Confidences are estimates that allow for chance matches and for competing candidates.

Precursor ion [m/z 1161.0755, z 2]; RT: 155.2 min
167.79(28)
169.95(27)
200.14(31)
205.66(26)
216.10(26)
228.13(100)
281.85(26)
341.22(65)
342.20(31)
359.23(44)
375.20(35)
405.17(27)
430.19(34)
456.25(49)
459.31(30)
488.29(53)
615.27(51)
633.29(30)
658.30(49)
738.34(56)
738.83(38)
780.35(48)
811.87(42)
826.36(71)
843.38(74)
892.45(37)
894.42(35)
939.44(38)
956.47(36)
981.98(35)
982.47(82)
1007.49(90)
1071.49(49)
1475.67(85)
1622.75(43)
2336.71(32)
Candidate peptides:
1. LDLNSDGQLDFQEFLNLIGGL 0.90
Molecular formula: C104H161N25O35; Bond coverage: 9 of 20; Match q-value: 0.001; Cleavage: one end was not made by the enzyme; Stretches of unproven order: L1-L3, S5-D6, G7-Q8, F11-E13, L15-L17, I18-L21
Identified fragments: 228.13 is y3-H2O | 341.22 is y4-H2O | 342.20 is b3 | 359.23 is y4 | 375.20 is internal FLN | 405.17 is internal FQE | 430.19 is internal DLNS | 456.25 is b4 | 488.29 is internal FLNL | 658.30 is b6 | 826.36 is b8-NH3 | 843.38 is b8 | 939.44 is b9-NH3 | 956.47 is b9 | 1071.49 is b10 | 1475.67 is b13 | 1622.75 is b14

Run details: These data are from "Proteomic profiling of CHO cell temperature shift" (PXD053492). Sample: Cricetulus griseus. Sample conditions: strain: CHO-K1 (monoclonal antibody producing); material: cells; medium: SFM-II; treatment: temperature shift to 31 °C. Digestion: trypsin. Precursors were fragmented using HCD; instrument: Orbitrap Eclipse.